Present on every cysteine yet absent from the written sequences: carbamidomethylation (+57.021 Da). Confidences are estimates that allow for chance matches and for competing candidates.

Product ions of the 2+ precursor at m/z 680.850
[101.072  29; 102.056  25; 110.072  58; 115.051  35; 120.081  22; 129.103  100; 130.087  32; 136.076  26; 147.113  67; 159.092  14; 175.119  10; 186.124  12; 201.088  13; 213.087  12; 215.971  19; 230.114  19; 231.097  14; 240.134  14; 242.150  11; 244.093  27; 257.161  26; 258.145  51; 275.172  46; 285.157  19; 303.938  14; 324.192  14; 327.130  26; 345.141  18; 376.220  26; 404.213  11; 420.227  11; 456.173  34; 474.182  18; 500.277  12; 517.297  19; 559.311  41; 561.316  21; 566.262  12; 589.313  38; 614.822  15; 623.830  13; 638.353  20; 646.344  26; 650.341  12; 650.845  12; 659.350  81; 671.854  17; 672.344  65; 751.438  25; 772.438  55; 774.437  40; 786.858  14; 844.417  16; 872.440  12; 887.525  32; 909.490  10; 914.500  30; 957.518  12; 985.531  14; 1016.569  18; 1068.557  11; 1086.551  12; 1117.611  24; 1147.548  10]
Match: (+43.01)-AETELKELEQK
Estimated confidence: strong
PTMs: carbamylation on the N-terminus
Monoisotopic mass: 1359.6882 Da
Matched intensity: 57%
Protein match: Myosin-11 (Myh11, O08638)
Taxon: Mus musculus
Fragment assignments: y1 at 147.113; y2 at 275.172; y3 at 404.213; y4 at 517.297; y5 at 646.344; y6 at 774.437; y7 at 887.525; y8 at 1016.569; y9 at 1117.611; y9++ at 559.311; y10++ at 623.830; b1 at 115.051; b2 at 244.093; b3 at 345.141; b4 at 474.182; b7 at 844.417; b9 at 1086.551; y1-H2O at 129.103; y1-NH3 at 130.087; y2-H2O at 257.161; y2-NH3 at 258.145; y4-NH3 at 500.277; y10-H2O++ at 614.822; b3-H2O at 327.130; b4-H2O at 456.173; p-H2O++ at 671.854; p-NH3++ at 672.344; int(ET-H2O) at 213.087; int(ET) at 231.097; immonium Q at 101.072; immonium E at 102.056

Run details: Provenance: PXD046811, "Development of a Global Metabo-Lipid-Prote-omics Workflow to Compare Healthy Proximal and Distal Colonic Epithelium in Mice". Sample from Mus musculus. The sample: genotype: wild type; health: healthy. Protease used: trypsin. Recorded with HCD fragmentation (instrument: Q Exactive HF-X).